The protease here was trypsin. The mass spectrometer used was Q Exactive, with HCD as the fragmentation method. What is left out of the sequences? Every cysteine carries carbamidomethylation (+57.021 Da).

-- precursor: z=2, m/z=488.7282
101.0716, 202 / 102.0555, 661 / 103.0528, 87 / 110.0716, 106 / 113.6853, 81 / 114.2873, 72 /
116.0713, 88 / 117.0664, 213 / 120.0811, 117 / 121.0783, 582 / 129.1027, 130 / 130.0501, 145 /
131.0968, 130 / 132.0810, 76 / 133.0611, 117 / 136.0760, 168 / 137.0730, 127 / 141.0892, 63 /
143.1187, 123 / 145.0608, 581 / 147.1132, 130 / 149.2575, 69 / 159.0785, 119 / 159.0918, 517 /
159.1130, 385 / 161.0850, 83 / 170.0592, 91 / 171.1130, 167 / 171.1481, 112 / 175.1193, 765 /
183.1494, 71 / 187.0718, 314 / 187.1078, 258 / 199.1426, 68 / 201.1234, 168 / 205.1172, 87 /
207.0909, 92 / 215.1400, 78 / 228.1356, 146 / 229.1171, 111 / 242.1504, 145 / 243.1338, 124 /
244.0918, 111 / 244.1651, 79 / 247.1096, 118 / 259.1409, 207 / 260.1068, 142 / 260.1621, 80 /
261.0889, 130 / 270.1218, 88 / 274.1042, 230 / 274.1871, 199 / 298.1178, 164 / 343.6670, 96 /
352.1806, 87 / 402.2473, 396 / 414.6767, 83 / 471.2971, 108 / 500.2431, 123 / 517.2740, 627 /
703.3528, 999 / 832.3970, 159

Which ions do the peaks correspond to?
175.1193 y1, 274.1871 y2, 402.2473 y3, 517.2740 y4, 259.1409 y4²⁺, 703.3528 y5, 352.1806 y5²⁺, 832.3970 y6, 145.0608 b2, 274.1042 b3, 500.2431 y4-NH3, 343.6670 y5-NH3²⁺, 117.0664 a2, 159.0785 int GE-CO, 187.0718 int GE, 228.1356 int QV, 244.0918 int DQ, 101.0716 imm Q, 102.0555 imm E, 159.0918 imm W

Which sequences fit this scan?
SGEWDQVR (almost certain, 99%)